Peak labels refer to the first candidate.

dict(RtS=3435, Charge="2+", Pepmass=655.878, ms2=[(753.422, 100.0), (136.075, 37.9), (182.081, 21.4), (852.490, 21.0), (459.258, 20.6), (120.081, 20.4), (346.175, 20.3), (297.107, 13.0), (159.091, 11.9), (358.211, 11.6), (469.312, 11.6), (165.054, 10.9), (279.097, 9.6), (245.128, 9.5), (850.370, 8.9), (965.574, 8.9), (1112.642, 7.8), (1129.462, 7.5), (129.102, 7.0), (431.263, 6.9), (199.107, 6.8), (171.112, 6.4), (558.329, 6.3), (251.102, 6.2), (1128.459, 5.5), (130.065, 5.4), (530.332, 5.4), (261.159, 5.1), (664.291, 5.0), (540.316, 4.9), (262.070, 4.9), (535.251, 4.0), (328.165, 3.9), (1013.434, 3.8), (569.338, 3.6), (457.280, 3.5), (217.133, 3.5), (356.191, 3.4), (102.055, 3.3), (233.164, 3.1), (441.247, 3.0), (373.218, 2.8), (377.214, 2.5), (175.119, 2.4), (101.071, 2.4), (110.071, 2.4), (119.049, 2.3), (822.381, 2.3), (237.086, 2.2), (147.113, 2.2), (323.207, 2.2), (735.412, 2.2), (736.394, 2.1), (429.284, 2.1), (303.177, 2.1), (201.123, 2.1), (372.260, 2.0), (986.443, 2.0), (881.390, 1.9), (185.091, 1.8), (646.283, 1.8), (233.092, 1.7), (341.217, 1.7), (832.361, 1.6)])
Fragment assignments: 175.12 y1 +R | 373.22 y3 +PT | 569.34 y5 +PV | 753.42 y7 +PS | 377.21 y7(2+) | 852.49 y8 +V | 965.57 y9 +L | 1112.64 y10 +F | 199.11 b2 +TP | 346.18 b3 +F | 459.26 b4 +L | 558.33 b5 +V | 356.19 y3-NH3 | 735.41 y7-H2O | 736.39 y7-NH3 | 328.17 b3-H2O | 441.25 b4-H2O | 540.32 b5-H2O | 171.11 a2 | 431.26 a4 | 530.33 a5 | 185.09 internal PS | 217.13 internal PF-CO | 233.16 internal FL-CO | 245.13 internal PF | 261.16 internal FL | 358.21 internal PFL | 457.28 internal PFLV | 120.08 Imm-F
Possible sequences:
  TPFLVPSPVPTR, 0.99
Mods: none | Calculated mass: 1309.7394 Da | Explained intensity: 58% | Bonds covered: 7 of 11 | Protein match: Calcium-regulated heat stable protein 1-like (LOC116295068, A0A6P8HT92) | Location: 40-51 | Residues whose order the peaks leave open: T1-P2, P6-S7, P8-V9, P10-T11

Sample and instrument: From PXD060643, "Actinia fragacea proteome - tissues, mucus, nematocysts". The sample was obtained from Actinia fragacea. Recorded for this sample: material: nematocysts; extract: SDT buffer protein extract, trypsin digest. The proteins were cleaved with trypsin. The measurements were made on Q Exactive HF.